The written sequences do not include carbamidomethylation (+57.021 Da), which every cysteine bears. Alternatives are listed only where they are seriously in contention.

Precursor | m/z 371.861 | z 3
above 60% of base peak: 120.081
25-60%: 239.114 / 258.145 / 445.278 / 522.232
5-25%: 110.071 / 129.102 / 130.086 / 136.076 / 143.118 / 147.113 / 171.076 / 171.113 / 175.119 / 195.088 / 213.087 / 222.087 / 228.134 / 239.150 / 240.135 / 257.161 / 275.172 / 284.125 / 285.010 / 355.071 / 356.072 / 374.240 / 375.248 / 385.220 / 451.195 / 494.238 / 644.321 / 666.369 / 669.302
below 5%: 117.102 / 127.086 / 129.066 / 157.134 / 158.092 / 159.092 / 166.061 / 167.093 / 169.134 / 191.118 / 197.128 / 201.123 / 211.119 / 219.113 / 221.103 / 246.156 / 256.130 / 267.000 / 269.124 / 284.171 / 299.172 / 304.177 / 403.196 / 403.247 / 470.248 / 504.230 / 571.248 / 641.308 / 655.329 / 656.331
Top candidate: THPDAFAVQK (99%)
Calculated mass: 1112.5615 Da; Bonds covered: 7 of 9; Source protein: Uncharacterized protein KIAA1671 (KIAA1671, Q9BY89); Protein positions: 901-910; Precursor neutral mass: 1112.561 Da; Residues the ladder does not order: T1-H2, P3-D4
Peak labels:
147.113: y1 +K
275.172: y2 +Q
374.240: y3 +V
445.278: y4 +A
239.114: b2 +TH
451.195: b4 +PD
522.232: b5 +A
669.302: b6 +F
129.102: y1-H2O
130.086: y1-NH3
257.161: y2-H2O
258.145: y2-NH3
221.103: b2-H2O
211.119: a2
494.238: a5
641.308: a6
143.118: int. AV-CO
171.113: int. AV
191.118: int. AF-CO
213.087: int. PD
219.113: int. AF
228.134: int. VQ
284.125: int. PDA
299.172: int. AVQ
110.071: Imm-H
120.081: Imm-F

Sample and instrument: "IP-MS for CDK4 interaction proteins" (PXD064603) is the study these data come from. Sampled organism(s): Homo sapiens. Conditions of this sample: strain: HEK-293T; material: cells; genotype: Flag-CDK4 overexpression; treatment: anti-Flag immunoprecipitation; time: 48 h after transfection; extract: Flag M2-agarose pull-down, SDS-PAGE. Proteolysis was carried out with trypsin. The fragmentation method was HCD, and the measurements were made on Orbitrap Fusion Lumos.